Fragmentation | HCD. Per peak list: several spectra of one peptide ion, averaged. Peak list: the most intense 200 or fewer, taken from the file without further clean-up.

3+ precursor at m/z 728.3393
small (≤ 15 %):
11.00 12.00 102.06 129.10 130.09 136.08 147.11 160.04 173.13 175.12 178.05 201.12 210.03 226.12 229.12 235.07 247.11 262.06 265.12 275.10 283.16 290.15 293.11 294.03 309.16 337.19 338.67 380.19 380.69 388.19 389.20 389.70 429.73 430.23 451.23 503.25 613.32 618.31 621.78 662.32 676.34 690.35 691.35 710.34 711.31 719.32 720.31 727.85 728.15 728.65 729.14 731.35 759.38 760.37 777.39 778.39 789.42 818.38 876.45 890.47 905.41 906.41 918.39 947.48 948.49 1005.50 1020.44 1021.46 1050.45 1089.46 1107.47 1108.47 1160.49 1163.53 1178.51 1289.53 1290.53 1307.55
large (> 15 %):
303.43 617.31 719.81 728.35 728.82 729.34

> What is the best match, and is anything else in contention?
E[Glu->pyro-Glu]PKNPQTVEASDSSNPMVDR
Match probability: 99%

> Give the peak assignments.
102.06 -> immonium E, 173.13 -> int(TV-CO), 175.12 -> y1, 201.12 -> int(TV), 226.12 -> b4++, 229.12 -> int(VE), 290.15 -> y2, 309.16 -> y5++, 337.19 -> b3, 338.67 -> b6++, 380.19 -> b7-H2O++, 380.69 -> b7-H2O++ isotope, 429.73 -> b8-H2O++, 430.23 -> b8-H2O++ isotope, 451.23 -> b4, 503.25 -> b9++, 617.31 -> y5, 618.31 -> y5 isotope, 676.34 -> b6, 728.35 -> parent+++, 731.35 -> y6, 759.38 -> b7-H2O, 760.37 -> b7-H2O isotope, 777.39 -> b7, 778.39 -> b7 isotope, 818.38 -> y7, 876.45 -> b8, 905.41 -> y8, 906.41 -> y8 isotope, 1005.50 -> b9, 1020.44 -> y9, 1021.46 -> y9 isotope, 1089.46 -> y10-H2O, 1107.47 -> y10, 1108.47 -> y10 isotope, 1160.49 -> y11-H2O, 1178.51 -> y11, 1289.53 -> y12-H2O, 1290.53 -> y12-H2O isotope, 1307.55 -> y12